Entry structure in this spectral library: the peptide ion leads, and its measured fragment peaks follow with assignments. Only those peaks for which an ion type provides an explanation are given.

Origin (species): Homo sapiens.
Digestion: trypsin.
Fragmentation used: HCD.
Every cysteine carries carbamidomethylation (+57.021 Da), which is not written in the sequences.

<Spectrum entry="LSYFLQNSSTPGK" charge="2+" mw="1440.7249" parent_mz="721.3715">
<moz>301.188 136.076 931.487 346.177 818.403 690.344 801.378 1078.556 283.145 402.237 398.171 204.136 311.141 483.261 511.257 147.114 576.301 129.103 493.246 364.187 120.081 283.178 173.129 380.162 201.124 489.268 1123.551 130.086 1241.621 800.392 1061.534 186.124 1124.540 261.160 752.405 251.104</moz>
<i>100 42 24 22 22 21 14 13 13 11 10 10 10 9 9 9 8 7 7 6 6 6 5 5 4 4 4 4 4 3 3 3 3 3 3 2</i>
<label>"y3" "imm Y" "y9" "b3-H2O" "y8" "y7" "y8-NH3" "y10" "int. YF-CO" "y4" "int. SYF" "y2" "int. YF" "a4" "b4" "y1" "y6" "y1-H2O" "b4-H2O" "b3" "imm F" "y3-H2O" "a2" "int. SYF-H2O" "b2" "y5" "b10-H2O" "y1-NH3" "y11" "y8-H2O" "y10-NH3" "y2-H2O" "b10-NH3" "int. FL" "b6" "int. SY"</label>
</Spectrum>
Confidence: firm

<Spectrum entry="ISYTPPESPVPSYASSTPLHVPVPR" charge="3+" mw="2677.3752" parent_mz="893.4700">
<moz>1107.593 914.568 468.297 136.077 1059.064 804.439 607.313 346.180 465.242 457.785 1607.878 567.367 903.002 946.514 902.503 265.120 704.430 1189.674 324.159 946.017 411.192 447.228 352.154 314.139 954.472 1260.714 272.174 201.126 334.144 237.127 437.243</moz>
<i>100 24 24 22 17 16 14 13 11 10 10 10 9 8 7 7 7 6 6 6 6 5 5 5 5 5 5 4 4 4 4</i>
<label>"y21²⁺" "y8" "y4" "imm Y" "y20²⁺" "y15²⁺" "int. PPESPV" "b3-H2O" "b4" "y8²⁺" "y15" "y5" "y17²⁺ isotope" "y18²⁺ isotope" "y17²⁺" "int. YT" "y6" "y11" "int. PPE" "y18²⁺" "int. PPES" "b4-H2O" "int. SYT" "int. PES" "b9-H2O" "y12" "y2" "b2" "int. SYT-H2O" "int. YT-CO" "a4"</label>
</Spectrum>
Confidence: firm

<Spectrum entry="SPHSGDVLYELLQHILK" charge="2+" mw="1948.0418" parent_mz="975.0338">
<moz>882.996 873.986 110.073 1156.690 510.344 845.438 1627.932 966.031 1269.765 373.285 931.524 1540.881 680.316 225.101 304.141 638.414 864.566 322.155 260.196 136.077</moz>
<i>100 25 16 16 15 9 8 7 7 7 7 7 6 5 5 5 5 4 3 3</i>
<label>"y15²⁺" "y15-H2O²⁺" "imm H" "y9" "y4" "b15²⁺" "y14" "prec-H2O²⁺" "y10" "y3" "y16²⁺" "y13" "b7" "int. HS" "b3-H2O" "y5" "y7" "b3" "y2" "imm Y"</label>
</Spectrum>
Confidence: firm

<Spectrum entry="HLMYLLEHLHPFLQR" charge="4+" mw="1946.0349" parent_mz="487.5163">
<moz>110.071 660.382 251.150 416.261 563.329 797.438 223.155 545.254 364.179 330.694 380.193 658.335 267.109 382.189 900.457 136.076 175.119 517.257 910.525 249.098 630.341 519.264 645.360 524.297 588.815 245.129 493.278 771.424 303.177 408.192 701.898 362.183 1150.597</moz>
<i>100 91 68 53 53 52 46 44 41 39 33 24 24 23 20 19 19 17 17 16 15 15 13 12 12 11 9 9 9 9 8 7 4</i>
<label>"imm H" "y5" "b2" "y3" "y4" "y6" "a2" "b4" "b3-H2O" "y5²⁺" "int. LEH" "b5" "int. EH" "b3" "b7" "imm Y" "y1" "a4" "y7" "int. EH-H2O" "a5" "b8²⁺" "y10²⁺" "y8²⁺" "y9²⁺" "int. LM" "int. LLEH" "b6" "y2" "int. LMY" "y11²⁺" "int. LEH-H2O" "b9"</label>
</Spectrum>
Confidence: firm